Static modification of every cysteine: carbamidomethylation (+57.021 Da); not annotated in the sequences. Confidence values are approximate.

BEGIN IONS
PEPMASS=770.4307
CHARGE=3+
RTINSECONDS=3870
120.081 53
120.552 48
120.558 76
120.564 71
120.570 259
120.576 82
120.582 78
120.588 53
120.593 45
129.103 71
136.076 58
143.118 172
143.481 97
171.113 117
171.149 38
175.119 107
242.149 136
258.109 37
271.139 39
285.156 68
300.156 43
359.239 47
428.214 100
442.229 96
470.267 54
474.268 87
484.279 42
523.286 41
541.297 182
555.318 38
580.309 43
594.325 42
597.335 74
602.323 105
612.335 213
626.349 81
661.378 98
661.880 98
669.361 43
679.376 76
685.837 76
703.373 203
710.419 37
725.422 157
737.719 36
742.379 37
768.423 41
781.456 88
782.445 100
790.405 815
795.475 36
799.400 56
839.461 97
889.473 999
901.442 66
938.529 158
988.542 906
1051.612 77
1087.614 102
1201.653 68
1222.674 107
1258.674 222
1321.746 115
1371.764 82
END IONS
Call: AVAADIALGGVLGNVVVSTQDIAR
Probability: 99%
Formula: C100H173N29O33 | Cleavages seen: 20 of 23 | Protein: Mitotic chromosome and X-chromosome-associated protein mix-1 (mix-1, Q09591) | Neutral mass: 2308.270 Da | Peptide ends: one end was not made by the enzyme
Peaks accounted for: 143.118 -> a2, 171.113 -> b2, 175.119 -> y1, 242.149 -> b3, 258.109 -> internal AAD, 271.139 -> internal GNV, 285.156 -> internal LGN, 300.156 -> internal ADI, 359.239 -> y3, 428.214 -> b5, 474.268 -> y4, 523.286 -> b6-H2O, 541.297 -> b6, 594.325 -> b7-H2O, 602.323 -> y5, 612.335 -> b7, 703.373 -> y6, 725.422 -> b8, 782.445 -> b9, 790.405 -> y7, 839.461 -> b10, 889.473 -> y8, 938.529 -> b11, 988.542 -> y9, 1051.612 -> b12, 1087.614 -> y10, 1201.653 -> y11, 1222.674 -> b14, 1258.674 -> y12, 1321.746 -> b15, 1371.764 -> y13

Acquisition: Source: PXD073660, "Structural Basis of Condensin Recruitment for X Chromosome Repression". Source species: Caenorhabditis elegans. Sample details: treatment: BS3 cross-linking; dose: 0.5 mM BS3; extract: in-gel trypsin digest of cross-linked bands. The peptides result from digestion with trypsin. The instrument in this experiment was Orbitrap Ascend.